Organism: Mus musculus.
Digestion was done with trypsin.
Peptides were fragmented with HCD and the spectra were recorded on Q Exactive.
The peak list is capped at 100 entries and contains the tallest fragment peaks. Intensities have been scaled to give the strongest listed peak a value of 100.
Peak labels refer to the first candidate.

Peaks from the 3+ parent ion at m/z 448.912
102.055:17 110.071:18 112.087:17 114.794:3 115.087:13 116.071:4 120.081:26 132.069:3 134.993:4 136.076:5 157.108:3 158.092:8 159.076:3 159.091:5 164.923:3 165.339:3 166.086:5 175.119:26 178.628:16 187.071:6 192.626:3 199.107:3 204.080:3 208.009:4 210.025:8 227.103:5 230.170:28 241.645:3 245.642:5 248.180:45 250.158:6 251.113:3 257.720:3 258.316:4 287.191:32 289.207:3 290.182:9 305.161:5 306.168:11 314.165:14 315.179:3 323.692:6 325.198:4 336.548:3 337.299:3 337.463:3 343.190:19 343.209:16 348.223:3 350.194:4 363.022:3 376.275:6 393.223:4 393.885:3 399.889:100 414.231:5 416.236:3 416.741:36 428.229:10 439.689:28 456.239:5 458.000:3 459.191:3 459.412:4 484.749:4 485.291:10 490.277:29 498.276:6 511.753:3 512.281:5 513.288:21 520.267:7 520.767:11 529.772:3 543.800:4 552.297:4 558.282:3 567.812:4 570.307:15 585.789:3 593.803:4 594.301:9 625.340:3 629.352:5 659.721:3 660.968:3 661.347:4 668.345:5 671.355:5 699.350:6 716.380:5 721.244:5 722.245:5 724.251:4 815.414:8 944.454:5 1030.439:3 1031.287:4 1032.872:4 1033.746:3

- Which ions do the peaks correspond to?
  imm E at 102.055, imm R-NH3 at 112.087, imm F at 120.081, y1 at 166.086, intact tag at 230.170, y4++ at 245.642, b1 at 287.191, y2-NH3 at 305.161, y5-NH3++ at 315.179, y5++ at 323.692, internal-RPA at 325.198, y3 at 393.223, b6++ at 428.229, a3 at 485.291, y4 at 490.277, b3 at 513.288, y9-H2O++ at 520.767, y9++ at 529.772, b4-H2O at 552.297, b4 at 570.307, y5-NH3 at 629.352, a5 at 671.355, b5 at 699.350, y7-NH3 at 815.414, y8-NH3 at 944.454

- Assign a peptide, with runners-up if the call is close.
  [TMT6plex]-GPEGERPARF
Match probability: 99%
Competing matches: none found

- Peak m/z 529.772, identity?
  m/z: 529.772 | Ion: y9++ | Description: the last 9 residues (PEGERPARF), charge 2+